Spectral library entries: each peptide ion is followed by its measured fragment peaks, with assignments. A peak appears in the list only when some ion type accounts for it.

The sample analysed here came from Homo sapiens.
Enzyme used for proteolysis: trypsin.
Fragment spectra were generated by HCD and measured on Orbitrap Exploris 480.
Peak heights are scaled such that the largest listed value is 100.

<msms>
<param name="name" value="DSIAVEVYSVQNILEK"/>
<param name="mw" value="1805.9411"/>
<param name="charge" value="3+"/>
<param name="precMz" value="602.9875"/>
<peak_mz>136.076 143.118 147.113 171.113 175.071 203.067 228.135 229.119 251.103 276.156 298.140 300.155 387.189 615.300 616.368 727.396 744.426 843.489 930.526 1093.590</peak_mz>
<i>100 18 21 26 18 16 11 10 11 14 32 19 21 21 25 12 38 13 39 27</i>
<ann>"imm Y" "AV-CO internal" "y1" "AV internal" "a2" "b2" "VQ internal" "VE internal" "YS internal" "y2" "b3-H2O" "AVE internal" "b4" "b6" "y5" "y6-NH3" "y6" "y7" "y8" "y9"</ann>
</msms>
Estimated confidence: confident, 99%

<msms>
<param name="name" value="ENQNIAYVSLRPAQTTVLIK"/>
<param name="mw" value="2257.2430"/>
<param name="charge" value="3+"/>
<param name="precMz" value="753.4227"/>
<peak_mz>129.102 130.086 136.076 147.113 226.082 243.108 244.093 260.197 354.141 372.151 373.281 468.184 469.165 581.266 663.908 713.442 794.973 830.492 887.035 944.055 944.557 1008.086</peak_mz>
<i>27 17 22 43 44 26 14 29 23 8 20 18 11 14 20 27 44 100 25 23 30 9</i>
<ann>"y1-H2O" "y1-NH3" "imm Y" "y1" "b2-H2O" "NQ internal" "b2" "y2" "b3-H2O" "b3" "y3" "b4-H2O" "b4-NH3" "b5-H2O" "y12++" "y13++" "y14++" "y15++" "y16++" "y17++" "y17++ iso1" "y18++"</ann>
</msms>
Estimated confidence: confident, 99%

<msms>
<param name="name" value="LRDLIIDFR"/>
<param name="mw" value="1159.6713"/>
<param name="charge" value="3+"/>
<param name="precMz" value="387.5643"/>
<peak_mz>120.081 175.119 322.187 385.219 437.214 470.309 498.303 550.299 583.392 611.386</peak_mz>
<i>100 45 99 45 44 20 60 32 25 37</i>
<ann>"imm F" "y1" "y2" "b3" "y3" "a4" "b4" "y4" "a5" "b5"</ann>
</msms>
Estimated confidence: confident, 99%